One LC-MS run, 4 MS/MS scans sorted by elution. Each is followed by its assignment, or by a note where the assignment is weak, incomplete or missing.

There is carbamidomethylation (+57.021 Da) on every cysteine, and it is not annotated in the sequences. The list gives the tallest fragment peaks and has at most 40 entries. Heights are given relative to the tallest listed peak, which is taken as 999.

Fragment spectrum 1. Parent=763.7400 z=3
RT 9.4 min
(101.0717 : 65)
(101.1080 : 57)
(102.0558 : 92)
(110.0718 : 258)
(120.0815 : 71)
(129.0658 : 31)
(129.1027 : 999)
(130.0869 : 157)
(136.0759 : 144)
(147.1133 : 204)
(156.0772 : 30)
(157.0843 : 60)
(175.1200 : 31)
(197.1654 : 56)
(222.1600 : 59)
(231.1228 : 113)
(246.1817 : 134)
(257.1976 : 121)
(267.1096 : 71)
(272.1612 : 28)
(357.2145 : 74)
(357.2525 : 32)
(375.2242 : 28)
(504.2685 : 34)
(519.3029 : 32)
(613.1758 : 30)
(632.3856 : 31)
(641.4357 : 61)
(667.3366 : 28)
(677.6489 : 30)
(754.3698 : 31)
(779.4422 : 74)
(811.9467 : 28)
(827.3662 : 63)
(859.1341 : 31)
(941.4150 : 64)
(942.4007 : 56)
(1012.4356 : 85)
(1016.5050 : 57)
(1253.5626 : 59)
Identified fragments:
| m/z | ion |
|---|---|
| 147.1133 | y1 +K |
| 246.1817 | y2 +V |
| 375.2242 | y3 +E |
| 504.2685 | y4 +E |
| 667.3366 | y5 +Y |
| 827.3662 | y6 +C |
| 941.4150 | y7 +N |
| 1012.4356 | y8 +A |
| 1016.5050 | y17++ |
| 257.1976 | b2 +KK |
| 129.1027 | b2++ |
| 641.4357 | b6 |
| 130.0869 | y1-NH3 |
| 357.2145 | y3-H2O |
| 101.1080 | a1 |
| 267.1096 | HE internal |
| 272.1612 | LTG internal |
| 101.0717 | imm(Q) |
| 102.0558 | imm(E) |
| 110.0718 | imm(H) |
| 136.0759 | imm(Y) |
Best candidate: KKLTGIKHELQANCYEEVK with an M+1 precursor
Match confidence: fairly confident
Also possible: none close
Modified residues: only the fixed ones | Bonds covered: 10 of 18

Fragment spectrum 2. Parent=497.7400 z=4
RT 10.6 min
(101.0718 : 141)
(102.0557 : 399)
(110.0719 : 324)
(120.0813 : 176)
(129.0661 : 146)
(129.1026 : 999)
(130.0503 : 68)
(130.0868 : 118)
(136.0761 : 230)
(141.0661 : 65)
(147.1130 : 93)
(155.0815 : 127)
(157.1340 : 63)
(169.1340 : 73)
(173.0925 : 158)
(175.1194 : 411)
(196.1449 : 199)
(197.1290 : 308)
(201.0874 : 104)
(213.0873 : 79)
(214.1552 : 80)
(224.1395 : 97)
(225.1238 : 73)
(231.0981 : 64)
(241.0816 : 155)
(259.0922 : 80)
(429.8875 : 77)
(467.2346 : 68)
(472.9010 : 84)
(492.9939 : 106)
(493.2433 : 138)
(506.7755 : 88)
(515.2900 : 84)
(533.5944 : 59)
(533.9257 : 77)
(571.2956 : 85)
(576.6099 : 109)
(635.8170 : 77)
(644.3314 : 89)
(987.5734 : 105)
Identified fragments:
| m/z | ion |
|---|---|
| 175.1194 | y1 +R |
| 515.2900 | y9++ |
| 644.3314 | y11++ +EE |
| 429.8875 | y11+++ |
| 472.9010 | y12+++ +E |
| 506.7755 | y9-NH3++ |
| 571.2956 | y10-NH3++ |
| 635.8170 | y11-NH3++ |
| 225.1238 | b2-H2O |
| 102.0557 | a1 |
| 493.2433 | precursor-H2O++++ |
| 101.0718 | imm(Q) |
Best candidate: Q(deam)LEEAEEEAQRANASRR
Match confidence: tentative
Also possible: QLEEAEEEAQRANASRR with an M+1 precursor, doubtful
Deamidation and a 13C precursor both add about 1 Da.

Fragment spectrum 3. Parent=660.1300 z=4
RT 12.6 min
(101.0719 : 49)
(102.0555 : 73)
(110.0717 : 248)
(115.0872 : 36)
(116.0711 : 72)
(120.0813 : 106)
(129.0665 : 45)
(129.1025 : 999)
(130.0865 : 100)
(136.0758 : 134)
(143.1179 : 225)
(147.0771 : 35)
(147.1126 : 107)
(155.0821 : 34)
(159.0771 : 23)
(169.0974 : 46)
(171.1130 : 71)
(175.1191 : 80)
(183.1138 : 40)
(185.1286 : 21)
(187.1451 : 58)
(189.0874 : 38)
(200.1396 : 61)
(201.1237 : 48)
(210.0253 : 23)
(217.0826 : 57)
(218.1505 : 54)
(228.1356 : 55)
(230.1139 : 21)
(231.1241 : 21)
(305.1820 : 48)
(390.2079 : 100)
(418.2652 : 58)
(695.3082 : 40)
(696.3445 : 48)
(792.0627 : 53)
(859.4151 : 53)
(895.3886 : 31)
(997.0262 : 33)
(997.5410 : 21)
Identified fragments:
| m/z | ion |
|---|---|
| 147.1126 | y1 +K |
| 218.1505 | y2 +A |
| 305.1820 | y3 +S |
| 418.2652 | y4 +I |
| 696.3445 | y6 +YD |
| 859.4151 | y7 +Y |
| 129.1025 | y1-H2O |
| 130.0865 | y1-NH3 |
| 200.1396 | y2-H2O |
| 201.1237 | y2-NH3 |
| 997.0262 | y16-NH3++ |
| 101.0719 | imm(Q) |
| 110.0717 | imm(H) |
| 120.0813 | imm(F) |
| 136.0758 | imm(Y) |
Best candidate: VKAKSIVFHRKKNLQYYDISAK with an M+1 precursor
Match confidence: leaning
Also possible: VKAKSIVFHRKKN(deam)LQYYDISAK, doubtful; VKAKSIVFHRKKNLQ(deam)YYDISAK, doubtful

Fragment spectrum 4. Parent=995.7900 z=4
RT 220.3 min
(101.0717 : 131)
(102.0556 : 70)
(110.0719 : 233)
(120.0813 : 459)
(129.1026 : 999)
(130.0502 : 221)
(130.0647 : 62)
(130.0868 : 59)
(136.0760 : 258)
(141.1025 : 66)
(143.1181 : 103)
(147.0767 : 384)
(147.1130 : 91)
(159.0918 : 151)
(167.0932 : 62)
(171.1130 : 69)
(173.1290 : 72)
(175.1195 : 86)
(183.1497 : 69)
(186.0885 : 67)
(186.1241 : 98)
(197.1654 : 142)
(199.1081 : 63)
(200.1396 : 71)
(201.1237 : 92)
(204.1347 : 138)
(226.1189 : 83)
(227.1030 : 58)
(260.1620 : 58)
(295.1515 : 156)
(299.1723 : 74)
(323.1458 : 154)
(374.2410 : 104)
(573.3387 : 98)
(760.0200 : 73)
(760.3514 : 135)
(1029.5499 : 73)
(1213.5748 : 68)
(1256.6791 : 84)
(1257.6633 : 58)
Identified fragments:
| m/z | ion |
|---|---|
| 147.1130 | y1 +K |
| 204.1347 | y2 +G |
| 374.2410 | y4 +GI |
| 573.3387 | y6 +AQ |
| 1029.5499 | y10 |
| 1256.6791 | y12 +NI |
| 129.1026 | y1-H2O |
| 130.0868 | y1-NH3 |
| 186.1241 | y2-H2O |
| 101.0717 | imm(Q) |
| 102.0556 | imm(E) |
Best candidate: KILDSVGIEADDDRLNKVISELNGKNIEDVIAQGIGK with an M+1 precursor
Match confidence: tentative
Also possible: KILDSVGIEADDDRLNKVISELN(deam)GKNIEDVIAQGIGK, doubtful

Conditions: Biological source: Homo sapiens. Experimental condition: material: peripheral blood mononuclear cells; treatment: inflammatory stimulation plus dexamethasone; extract: cytoplasmic proteins. Digestion enzyme: trypsin. The spectra were recorded with HCD fragmentation.